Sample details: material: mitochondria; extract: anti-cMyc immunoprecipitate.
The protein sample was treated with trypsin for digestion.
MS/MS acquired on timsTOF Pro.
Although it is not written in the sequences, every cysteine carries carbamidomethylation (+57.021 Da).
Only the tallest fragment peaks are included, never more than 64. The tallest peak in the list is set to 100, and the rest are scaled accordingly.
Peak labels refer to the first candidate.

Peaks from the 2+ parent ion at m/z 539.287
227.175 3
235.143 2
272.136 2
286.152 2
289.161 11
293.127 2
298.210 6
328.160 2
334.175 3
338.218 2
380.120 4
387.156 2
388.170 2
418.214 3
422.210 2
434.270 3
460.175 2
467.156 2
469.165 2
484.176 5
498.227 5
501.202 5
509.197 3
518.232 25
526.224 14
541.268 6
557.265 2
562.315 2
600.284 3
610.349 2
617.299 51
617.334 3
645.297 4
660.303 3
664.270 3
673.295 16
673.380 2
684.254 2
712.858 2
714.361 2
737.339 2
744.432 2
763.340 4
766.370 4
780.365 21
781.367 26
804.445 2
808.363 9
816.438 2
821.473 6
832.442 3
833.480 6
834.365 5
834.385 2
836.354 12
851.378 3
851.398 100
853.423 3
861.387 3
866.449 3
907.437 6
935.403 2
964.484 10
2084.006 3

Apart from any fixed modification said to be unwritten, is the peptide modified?
No modifications to list.

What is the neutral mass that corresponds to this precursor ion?
In daltons, 1076.559, from (m/z − 1.00728) × 2.

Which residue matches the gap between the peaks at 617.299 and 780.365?
A difference of 163.066 is observed; it matches tyrosine (Y), residue mass 163.063.

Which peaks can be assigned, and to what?
289.161 y2 | 518.232 y4 | 617.299 y5 | 780.365 y6 | 851.398 y7 | 964.484 y8 | 227.175 b2 | 298.210 b3 | 272.136 y2-NH3 | 501.202 y4-NH3 | 763.340 y6-NH3 | 834.365 y7-NH3 | 334.175 int(AYV)

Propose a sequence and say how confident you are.
LLAYVNDNR
Match confidence: confident, 99%
Not ruled out: nothing close